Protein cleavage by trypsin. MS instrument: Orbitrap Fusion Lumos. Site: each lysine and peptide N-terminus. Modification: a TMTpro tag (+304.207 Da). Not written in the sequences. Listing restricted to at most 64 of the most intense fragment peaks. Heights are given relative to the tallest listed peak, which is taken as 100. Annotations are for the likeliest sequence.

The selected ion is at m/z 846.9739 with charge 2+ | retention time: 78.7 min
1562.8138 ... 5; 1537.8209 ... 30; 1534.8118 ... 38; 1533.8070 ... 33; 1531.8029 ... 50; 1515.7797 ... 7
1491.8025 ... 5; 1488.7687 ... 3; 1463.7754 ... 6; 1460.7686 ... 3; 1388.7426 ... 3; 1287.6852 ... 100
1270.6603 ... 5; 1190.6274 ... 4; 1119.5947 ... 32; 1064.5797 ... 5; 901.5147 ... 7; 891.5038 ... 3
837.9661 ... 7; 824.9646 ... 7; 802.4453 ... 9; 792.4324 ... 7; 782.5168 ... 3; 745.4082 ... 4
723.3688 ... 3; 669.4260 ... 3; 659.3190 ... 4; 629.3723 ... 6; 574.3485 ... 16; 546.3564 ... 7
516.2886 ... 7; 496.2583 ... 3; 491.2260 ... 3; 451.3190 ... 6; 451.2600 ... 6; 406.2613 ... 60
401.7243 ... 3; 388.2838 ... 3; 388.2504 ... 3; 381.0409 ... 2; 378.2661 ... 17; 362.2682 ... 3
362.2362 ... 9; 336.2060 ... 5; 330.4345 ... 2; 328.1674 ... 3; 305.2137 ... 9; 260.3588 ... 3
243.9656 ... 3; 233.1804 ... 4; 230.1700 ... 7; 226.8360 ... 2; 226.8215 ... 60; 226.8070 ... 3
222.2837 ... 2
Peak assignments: cleaved tag at 305.2137; PMV internal at 328.1674; a1 at 378.2661; b1 at 406.2613; PAPMV internal at 496.2583; y5 at 516.2886; a3 at 546.3564; b3 at 574.3485; y6 at 629.3723; PAPMVY internal at 659.3190; y7 at 792.4324; b5 at 802.4453; precursor-H2O^2 at 837.9661; y8 at 891.5038; b6 at 901.5147; b7 at 1064.5797; y10 at 1119.5947; y11 at 1190.6274; y12-NH3 at 1270.6603; y12 at 1287.6852
Peptide call: TPAPMVYIGNLGR
Posterior probability: 99%
Molecular formula: C70[13C]7H126N18[15N]2O20S
Intensity explained: 48%
Backbone bonds with an ion: 7 of 12
Order not fixed by the main ion series: P4-M5, G9-R13